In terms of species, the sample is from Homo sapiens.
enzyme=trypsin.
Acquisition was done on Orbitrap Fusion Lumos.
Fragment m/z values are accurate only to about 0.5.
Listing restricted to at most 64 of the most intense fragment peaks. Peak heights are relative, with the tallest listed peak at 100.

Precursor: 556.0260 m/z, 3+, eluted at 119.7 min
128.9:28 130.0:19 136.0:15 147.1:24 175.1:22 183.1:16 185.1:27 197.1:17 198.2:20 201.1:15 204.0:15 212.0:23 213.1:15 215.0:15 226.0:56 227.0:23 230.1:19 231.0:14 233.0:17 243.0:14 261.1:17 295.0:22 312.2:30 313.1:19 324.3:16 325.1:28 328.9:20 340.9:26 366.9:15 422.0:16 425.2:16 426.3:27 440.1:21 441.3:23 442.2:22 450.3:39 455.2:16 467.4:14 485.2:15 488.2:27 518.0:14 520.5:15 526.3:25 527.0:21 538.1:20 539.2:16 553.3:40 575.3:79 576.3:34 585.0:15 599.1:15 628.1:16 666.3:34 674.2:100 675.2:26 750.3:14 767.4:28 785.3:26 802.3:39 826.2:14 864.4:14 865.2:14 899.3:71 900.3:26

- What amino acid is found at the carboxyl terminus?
  R = arginine.

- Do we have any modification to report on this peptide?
  No, there is none to report.

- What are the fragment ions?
  175.1	y1
201.1	y3^2
440.1	b4
450.3	y8^2
488.2	y4
553.3	b5
575.3	y5
576.3	y5+i
666.3	b6
674.2	y6
675.2	y6+i
767.4	b7
802.3	y7
864.4	b8
899.3	y8
900.3	y8+i

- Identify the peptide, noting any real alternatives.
  KLVVLITPQVSSLLR
Match confidence: 99%
Could also be: n/a

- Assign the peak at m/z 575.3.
  The m/z 575.3 peak is y5, meaning the last 5 residues (SSLLR), charge 1+.

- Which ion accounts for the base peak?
  The signal at m/z 674.2 corresponds to y6, namely the last 6 residues (VSSLLR), charge 1+.

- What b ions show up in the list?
  b4, b5, b6, b7 and b8.